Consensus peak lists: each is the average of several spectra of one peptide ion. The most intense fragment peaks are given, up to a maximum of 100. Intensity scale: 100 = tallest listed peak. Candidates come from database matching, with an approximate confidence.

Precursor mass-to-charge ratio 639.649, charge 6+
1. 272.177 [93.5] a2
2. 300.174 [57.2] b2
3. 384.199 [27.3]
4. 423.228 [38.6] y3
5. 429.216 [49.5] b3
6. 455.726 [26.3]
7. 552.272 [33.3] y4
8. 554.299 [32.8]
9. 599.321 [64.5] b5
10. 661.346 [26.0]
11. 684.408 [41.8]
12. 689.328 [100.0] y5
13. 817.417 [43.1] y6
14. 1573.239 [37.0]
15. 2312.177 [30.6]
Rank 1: WLELGLTDEEKQNQLEQLAEQYDELKHEFEK
Est. probability: 0.60
Could also be: other - 0.40

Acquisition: Organism: Escherichia coli. The experiment used HCD for fragmentation.